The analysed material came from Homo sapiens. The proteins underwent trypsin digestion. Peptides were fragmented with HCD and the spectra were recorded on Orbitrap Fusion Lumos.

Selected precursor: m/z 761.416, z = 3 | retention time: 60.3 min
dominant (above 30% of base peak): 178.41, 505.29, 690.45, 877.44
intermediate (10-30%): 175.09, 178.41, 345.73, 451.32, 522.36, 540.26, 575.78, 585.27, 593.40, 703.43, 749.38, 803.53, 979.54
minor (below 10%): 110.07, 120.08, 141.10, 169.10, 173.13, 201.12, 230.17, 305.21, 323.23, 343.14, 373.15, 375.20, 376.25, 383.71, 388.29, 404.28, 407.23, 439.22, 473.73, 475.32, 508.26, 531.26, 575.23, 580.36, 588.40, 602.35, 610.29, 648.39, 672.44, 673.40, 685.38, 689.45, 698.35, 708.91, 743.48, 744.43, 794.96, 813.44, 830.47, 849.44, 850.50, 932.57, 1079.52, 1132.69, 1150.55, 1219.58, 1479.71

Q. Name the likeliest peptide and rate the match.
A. (tmtpro)-AEPM(ox)QW(ox)ASLELPAAK(tmtpro) 0.90

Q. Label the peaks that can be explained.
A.
451.32,y1
522.36,y2
593.40,y3
690.45,y4
345.73,y4++
803.53,y5
932.57,y6
1132.69,y8
376.25,b1
505.29,b2
602.35,b3
749.38,b4
877.44,b5
1079.52,b6
1150.55,b7
1479.71,b10
672.44,y4-H2O
685.38,b4-CH4SO
813.44,b5-CH4SO
1219.58,b8-H2O
849.44,a5
141.10,internal PA-CO
169.10,internal PA
173.13,internal SL-CO
201.12,internal SL
373.15,internal PM(ox)Q
575.23,internal PM(ox)QW(ox)
305.21,cleaved tag

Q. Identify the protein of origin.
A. Cysteine and histidine-rich domain-containing protein 1 (CHORDC1, Q9UHD1), residues 307 to 321.

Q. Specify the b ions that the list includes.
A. b1, b2, b3, b4, b5, b6, b7 and b10.

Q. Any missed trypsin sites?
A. No site was missed.